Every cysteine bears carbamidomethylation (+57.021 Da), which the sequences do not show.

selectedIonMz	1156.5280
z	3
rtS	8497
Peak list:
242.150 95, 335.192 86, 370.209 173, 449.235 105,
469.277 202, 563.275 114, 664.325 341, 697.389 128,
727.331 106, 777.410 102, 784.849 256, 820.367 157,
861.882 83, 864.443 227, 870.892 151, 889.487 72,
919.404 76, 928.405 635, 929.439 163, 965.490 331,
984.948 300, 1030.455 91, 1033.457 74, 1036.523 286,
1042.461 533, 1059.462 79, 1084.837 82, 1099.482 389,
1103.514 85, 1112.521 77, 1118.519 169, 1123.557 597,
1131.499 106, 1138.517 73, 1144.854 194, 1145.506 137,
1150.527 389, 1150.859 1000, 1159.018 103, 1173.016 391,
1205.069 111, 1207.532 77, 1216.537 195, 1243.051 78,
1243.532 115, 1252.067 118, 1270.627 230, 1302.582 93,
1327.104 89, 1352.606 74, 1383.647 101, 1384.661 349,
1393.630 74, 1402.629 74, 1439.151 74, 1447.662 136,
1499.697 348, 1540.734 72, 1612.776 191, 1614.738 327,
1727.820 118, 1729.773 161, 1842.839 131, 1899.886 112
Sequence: DTGNSVQLEDRHTDATDIDNFSATSITNNSTK, probability 99%
Mods: none
Calculated mass: 3466.5720 Da
Neutral mass: 3466.562 Da
Peak assignments:
m/z 242.150: internal QL
m/z 335.192: y3
m/z 449.235: y4
m/z 563.275: y5
m/z 664.325: y6
m/z 727.331: b13(2+)
m/z 777.410: y7
m/z 784.849: b14(2+)
m/z 820.367: b15(2+)
m/z 861.882: b16-H2O(2+)
m/z 864.443: y8
m/z 870.892: b16(2+)
m/z 919.404: b17-H2O(2+)
m/z 928.405: b17(2+)
m/z 965.490: y9
m/z 984.948: b18(2+)
m/z 1033.457: b19-H2O(2+)
m/z 1036.523: y10
m/z 1042.461: b19(2+)
m/z 1059.462: b10
m/z 1099.482: b20(2+)
m/z 1123.557: y11
m/z 1150.527: precursor-H2O(3+)
m/z 1150.859: precursor-NH3(3+)
m/z 1173.016: b21(2+)
m/z 1205.069: y22(2+)
m/z 1207.532: b22-H2O(2+)
m/z 1216.537: b22(2+)
m/z 1243.051: b23-H2O(2+)
m/z 1243.532: b23-NH3(2+)
m/z 1252.067: b23(2+)
m/z 1270.627: y12
m/z 1302.582: b24(2+)
m/z 1327.104: y24(2+)
m/z 1352.606: b12
m/z 1383.647: y25(2+)
m/z 1384.661: y13
m/z 1393.630: b26-H2O(2+)
m/z 1402.629: b26(2+)
m/z 1439.151: y26-NH3(2+)
m/z 1447.662: y26(2+)
m/z 1499.697: y14
m/z 1540.734: y28(2+)
m/z 1612.776: y15
m/z 1727.820: y16
m/z 1899.886: y18

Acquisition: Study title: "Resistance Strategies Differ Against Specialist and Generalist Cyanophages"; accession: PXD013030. Recorded for this sample: organism: Synechococcus; treatment: cyanophage infection. The digestion used trypsin. Tandem mass spectra were obtained on Q Exactive by means of HCD fragmentation.